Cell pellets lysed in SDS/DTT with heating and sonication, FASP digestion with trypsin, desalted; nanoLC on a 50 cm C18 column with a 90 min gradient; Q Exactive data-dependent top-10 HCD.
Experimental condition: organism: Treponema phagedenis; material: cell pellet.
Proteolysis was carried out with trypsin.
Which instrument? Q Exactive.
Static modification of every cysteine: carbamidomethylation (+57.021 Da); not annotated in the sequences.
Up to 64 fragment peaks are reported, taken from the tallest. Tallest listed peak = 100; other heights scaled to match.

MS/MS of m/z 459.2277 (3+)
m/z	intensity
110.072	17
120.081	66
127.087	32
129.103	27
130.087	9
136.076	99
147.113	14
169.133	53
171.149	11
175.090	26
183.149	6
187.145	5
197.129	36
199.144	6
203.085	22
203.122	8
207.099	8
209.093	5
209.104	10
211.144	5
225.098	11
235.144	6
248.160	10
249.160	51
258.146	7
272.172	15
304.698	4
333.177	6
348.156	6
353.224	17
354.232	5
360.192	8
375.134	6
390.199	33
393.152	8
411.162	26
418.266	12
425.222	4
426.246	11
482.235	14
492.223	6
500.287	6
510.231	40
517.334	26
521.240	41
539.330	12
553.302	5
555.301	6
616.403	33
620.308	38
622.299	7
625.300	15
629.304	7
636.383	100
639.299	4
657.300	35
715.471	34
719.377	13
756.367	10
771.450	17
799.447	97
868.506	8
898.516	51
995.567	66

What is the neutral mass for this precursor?
Neutral mass = 3 × (m/z − 1.00728) = 1374.661 Da.

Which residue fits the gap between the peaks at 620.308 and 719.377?
The spacing comes out at 99.069. That corresponds to valine (V), residue mass 99.068.

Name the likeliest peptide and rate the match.
HSADVFVVMGGEK 99%

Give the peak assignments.
110.07  immonium H
120.08  immonium F
129.10  y1-H2O
130.09  y1-NH3
147.11  y1
225.10  b2
258.15  y2-H2O
333.18  y3
360.19  y7++
375.13  internal-MGGE
390.20  y4
393.15  b4-H2O
411.16  b4
482.24  a5
492.22  b5-H2O
510.23  b5
521.24  y5
620.31  y6
629.30  a6
657.30  b6
719.38  y7
756.37  b7
Probably co-isolated: AMVVVGLTK (2+), giving b2 203.09, y2 248.16, y4 418.27, b5 500.29, y5 517.33, y6 616.40, y7 715.47